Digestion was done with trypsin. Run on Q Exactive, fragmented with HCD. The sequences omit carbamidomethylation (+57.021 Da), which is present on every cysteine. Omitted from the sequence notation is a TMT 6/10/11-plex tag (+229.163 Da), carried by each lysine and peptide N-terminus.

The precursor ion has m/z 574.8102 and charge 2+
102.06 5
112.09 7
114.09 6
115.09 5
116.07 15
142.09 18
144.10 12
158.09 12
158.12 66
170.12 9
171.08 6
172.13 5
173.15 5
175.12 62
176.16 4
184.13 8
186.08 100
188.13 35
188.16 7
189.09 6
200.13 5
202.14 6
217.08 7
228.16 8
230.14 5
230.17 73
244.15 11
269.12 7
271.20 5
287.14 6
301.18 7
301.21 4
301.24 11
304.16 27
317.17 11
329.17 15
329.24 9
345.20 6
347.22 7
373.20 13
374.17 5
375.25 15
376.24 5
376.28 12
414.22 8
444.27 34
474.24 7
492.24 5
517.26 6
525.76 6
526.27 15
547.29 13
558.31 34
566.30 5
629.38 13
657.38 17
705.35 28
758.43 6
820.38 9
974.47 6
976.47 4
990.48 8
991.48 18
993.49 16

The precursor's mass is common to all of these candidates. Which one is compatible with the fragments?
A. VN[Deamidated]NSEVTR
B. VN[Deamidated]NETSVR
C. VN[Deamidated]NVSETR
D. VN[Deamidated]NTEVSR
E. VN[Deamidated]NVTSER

Option E, VN[Deamidated]NVTSER. b and y ion matches: 6 for A, 6 for B, 8 for C, 6 for D and 10 for E.

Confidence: secure
Peak assignments: 102.06 immonium E, 112.09 immonium R-NH3, 158.09 y1-NH3, 175.12 y1, 230.17 tag ion, 287.14 y2-NH3, 301.24 a1, 304.16 y2, 329.24 b1, 374.17 y3-NH3, 444.27 b2, 492.24 y4, 558.31 b3, 629.38 a4, 657.38 b4, 705.35 y6, 758.43 b5, 820.38 y7